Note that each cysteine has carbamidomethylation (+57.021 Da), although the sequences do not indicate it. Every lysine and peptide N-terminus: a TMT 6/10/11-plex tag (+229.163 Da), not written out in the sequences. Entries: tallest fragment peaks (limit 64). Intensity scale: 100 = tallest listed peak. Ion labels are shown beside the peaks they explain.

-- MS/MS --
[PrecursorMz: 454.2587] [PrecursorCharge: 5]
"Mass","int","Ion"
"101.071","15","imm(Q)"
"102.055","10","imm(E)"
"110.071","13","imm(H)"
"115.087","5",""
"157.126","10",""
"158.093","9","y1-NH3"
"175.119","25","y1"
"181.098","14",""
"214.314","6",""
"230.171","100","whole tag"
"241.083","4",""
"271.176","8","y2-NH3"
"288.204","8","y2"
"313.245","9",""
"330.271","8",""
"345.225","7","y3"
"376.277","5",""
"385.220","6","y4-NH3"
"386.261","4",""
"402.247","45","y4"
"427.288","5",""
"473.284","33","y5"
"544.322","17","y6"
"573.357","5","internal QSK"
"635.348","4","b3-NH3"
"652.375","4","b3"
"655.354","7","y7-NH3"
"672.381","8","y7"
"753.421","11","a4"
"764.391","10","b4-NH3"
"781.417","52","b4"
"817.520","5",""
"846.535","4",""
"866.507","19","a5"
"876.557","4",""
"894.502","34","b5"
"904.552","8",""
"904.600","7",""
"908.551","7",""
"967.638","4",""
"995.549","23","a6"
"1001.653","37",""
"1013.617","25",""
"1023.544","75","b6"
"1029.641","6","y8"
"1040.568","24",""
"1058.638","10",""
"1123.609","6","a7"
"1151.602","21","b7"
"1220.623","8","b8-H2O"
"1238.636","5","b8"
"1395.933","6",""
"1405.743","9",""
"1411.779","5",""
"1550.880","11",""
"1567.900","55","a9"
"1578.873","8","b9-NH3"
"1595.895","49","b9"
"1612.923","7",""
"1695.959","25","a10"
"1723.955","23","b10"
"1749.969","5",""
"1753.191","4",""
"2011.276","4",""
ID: HREELEQSKQAAGGLR
Probability correct: 99%
Competing matches: none close
Calculated mass: 2266.2548 Da
Error: +1.0 ppm
Explained intensity: 75%
Backbone bonds with an ion: 13 of 15
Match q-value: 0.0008
Protein: Nuclear mitotic apparatus protein 1 (NUMA1, Q14980)
Measured neutral mass: 2266.257 Da
Residues whose order the peaks leave open: H1-E3

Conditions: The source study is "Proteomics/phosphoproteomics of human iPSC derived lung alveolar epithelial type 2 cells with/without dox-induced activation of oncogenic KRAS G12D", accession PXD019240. The material is from Homo sapiens. Conditions of this sample: strain: iPSC line with NKX2-1 GFP and SFTPC tdTomato reporters; material: iPSC-derived alveolar epithelial type 2 cells; genotype: doxycycline-inducible KRAS G12D in AAVS1; extract: whole proteome; tmt mix: doxycycline vs vehicle. Proteins were cut into peptides with trypsin. The instrument in this experiment was Q Exactive HF-X. The software merged each recognised isotope cluster into one peak at charge 1.